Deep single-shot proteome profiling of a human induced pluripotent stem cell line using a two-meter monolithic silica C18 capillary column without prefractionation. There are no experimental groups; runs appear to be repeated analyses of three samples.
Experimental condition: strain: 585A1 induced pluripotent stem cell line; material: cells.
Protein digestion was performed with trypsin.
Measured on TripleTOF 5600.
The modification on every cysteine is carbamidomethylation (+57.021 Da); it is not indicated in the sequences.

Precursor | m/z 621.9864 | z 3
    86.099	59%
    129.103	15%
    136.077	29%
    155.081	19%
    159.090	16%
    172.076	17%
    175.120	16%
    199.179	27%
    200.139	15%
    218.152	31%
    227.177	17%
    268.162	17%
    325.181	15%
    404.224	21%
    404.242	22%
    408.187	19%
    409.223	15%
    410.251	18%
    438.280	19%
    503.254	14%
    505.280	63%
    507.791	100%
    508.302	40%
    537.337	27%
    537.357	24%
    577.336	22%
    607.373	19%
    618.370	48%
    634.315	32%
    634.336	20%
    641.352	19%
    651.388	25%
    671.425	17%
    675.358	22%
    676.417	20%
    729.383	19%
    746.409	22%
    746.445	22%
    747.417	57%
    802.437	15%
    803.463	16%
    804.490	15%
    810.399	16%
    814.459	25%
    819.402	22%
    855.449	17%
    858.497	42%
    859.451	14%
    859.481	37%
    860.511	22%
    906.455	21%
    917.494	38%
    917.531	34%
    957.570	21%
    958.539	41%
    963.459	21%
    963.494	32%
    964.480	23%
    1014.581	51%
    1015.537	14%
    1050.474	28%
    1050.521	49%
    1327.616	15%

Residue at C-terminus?
Lysine, i.e. K.

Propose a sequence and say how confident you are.
1. LLGPGVNYSGCQITWAK 99%

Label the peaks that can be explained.
- imm(L/I), 86.10
- y1-H2O, 129.10
- imm(Y), 136.08
- imm(W), 159.09
- a2, 199.18
- y2-H2O, 200.14
- y2, 218.15
- b2, 227.18
- y3, 404.22
- b5, 438.28
- y4, 505.28
- b6, 537.34
- y5, 618.37
- b7, 651.39
- y6-NH3, 729.38
- y6, 746.41
- y15-H2O^2, 810.40
- b8, 814.46
- y15^2, 819.40
- y7, 906.46
- y8, 963.46
- y9, 1050.52
- y11, 1327.62

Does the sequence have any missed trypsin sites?
No.

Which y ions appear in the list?
y2, y3, y4, y5, y6, y7, y8, y9, y11 and y15.

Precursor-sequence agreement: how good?
We calculate m/z 621.9856, so the error is +1.3 ppm.